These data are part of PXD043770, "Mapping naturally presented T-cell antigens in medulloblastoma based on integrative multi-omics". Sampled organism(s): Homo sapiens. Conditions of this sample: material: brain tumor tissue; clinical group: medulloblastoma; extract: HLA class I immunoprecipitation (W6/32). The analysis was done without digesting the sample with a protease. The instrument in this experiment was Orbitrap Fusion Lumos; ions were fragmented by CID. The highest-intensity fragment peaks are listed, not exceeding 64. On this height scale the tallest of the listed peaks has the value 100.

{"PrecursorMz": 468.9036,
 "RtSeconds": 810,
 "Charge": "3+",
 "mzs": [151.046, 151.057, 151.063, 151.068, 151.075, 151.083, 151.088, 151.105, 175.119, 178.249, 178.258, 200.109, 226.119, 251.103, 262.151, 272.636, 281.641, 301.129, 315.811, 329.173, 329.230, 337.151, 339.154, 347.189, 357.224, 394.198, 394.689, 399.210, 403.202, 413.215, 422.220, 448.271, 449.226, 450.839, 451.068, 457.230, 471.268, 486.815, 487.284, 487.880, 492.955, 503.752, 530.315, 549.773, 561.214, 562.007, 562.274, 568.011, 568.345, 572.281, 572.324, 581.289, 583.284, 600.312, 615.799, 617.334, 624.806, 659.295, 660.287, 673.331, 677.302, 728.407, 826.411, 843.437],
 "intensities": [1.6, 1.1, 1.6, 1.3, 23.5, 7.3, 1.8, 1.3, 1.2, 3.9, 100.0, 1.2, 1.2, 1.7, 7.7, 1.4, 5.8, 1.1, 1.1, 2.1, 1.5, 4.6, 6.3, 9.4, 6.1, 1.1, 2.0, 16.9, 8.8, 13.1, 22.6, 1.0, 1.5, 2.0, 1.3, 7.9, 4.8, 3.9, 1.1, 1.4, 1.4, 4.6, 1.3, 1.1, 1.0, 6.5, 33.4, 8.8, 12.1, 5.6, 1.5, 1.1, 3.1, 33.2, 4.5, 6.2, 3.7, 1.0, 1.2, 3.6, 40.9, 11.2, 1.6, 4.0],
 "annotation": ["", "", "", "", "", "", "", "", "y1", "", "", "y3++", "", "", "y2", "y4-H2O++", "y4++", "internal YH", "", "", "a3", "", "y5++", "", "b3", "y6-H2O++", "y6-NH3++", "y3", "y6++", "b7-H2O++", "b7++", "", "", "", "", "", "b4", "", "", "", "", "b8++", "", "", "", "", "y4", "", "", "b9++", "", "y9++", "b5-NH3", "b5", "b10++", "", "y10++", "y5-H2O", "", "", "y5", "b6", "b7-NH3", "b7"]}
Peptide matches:
#1 RSINEKDYHSR [99%]
Precursor mass error: -1.1 ppm | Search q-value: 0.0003 | Protein match: Dual specificity protein kinase CLK1 (CLK1, P49759) | Protein's organism: Homo sapiens | Precursor neutral mass: 1403.689 Da | Residues the ladder does not order: none